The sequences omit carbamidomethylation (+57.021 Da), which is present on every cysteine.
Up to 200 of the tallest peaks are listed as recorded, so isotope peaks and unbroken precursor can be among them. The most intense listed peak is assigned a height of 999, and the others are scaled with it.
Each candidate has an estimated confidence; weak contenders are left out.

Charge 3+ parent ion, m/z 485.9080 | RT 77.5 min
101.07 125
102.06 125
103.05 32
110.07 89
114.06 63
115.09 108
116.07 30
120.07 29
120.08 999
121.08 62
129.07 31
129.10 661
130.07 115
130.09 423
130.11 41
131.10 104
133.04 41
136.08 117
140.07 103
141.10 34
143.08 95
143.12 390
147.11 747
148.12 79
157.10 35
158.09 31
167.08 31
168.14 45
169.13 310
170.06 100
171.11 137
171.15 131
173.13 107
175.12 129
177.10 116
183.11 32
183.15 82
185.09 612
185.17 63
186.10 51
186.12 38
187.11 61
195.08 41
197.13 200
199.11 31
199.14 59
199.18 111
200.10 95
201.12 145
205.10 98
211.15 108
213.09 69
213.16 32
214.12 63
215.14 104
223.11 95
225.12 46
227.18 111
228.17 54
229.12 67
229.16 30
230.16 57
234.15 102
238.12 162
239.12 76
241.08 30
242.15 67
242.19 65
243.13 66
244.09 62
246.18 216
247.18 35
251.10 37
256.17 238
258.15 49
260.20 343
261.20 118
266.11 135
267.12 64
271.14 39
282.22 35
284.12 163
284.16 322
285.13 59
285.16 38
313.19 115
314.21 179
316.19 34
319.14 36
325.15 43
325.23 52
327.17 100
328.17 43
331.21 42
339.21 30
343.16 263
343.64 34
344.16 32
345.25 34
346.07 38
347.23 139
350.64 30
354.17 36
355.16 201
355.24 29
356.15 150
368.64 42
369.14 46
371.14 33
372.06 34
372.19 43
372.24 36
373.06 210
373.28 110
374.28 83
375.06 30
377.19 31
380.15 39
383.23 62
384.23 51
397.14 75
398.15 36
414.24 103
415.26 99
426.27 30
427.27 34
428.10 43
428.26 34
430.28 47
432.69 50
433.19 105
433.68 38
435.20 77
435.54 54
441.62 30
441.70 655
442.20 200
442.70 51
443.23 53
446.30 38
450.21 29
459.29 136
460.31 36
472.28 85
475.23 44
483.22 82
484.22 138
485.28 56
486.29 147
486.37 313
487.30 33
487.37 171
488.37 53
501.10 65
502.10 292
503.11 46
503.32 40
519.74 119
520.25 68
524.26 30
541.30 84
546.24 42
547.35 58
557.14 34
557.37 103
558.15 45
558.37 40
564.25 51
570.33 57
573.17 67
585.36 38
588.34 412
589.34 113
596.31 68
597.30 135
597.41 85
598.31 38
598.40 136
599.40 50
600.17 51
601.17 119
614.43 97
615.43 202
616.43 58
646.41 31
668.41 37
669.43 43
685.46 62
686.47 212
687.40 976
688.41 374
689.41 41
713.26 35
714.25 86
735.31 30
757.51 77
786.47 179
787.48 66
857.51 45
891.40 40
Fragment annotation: y(1) +K at 147.11, y(2) +V at 246.18, y(3) +T at 347.23, y(4) +V at 446.30, y(5) +T at 547.35, y(6) +V at 646.41, y(7) 2+ +P at 372.24, b(2) +FG at 205.10, b(3) +N at 319.14, b(5) +E[Cation:Fe]V at 600.17, b(6) +I at 713.26, y(1)-H2O at 129.10, y(1)-NH3 at 130.09, y(2)-NH3 at 229.16, y(4)-NH3 2+ at 215.14, a(2) at 177.10, F immonium at 120.08, F immonium isotope at 121.08, y(1)-H2O isotope at 130.11, y(1) isotope at 148.12, y(2) isotope at 247.18
Proposed peptides: {"FGNEVIPVTVTVK + an iron(III) ion in place of three protons (+52.911 Da) (site open)": "75%"}

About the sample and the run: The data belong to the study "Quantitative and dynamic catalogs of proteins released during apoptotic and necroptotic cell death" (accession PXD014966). The sample material stems from Homo sapiens. Cleavage enzyme: trypsin. Fragmentation type: HCD.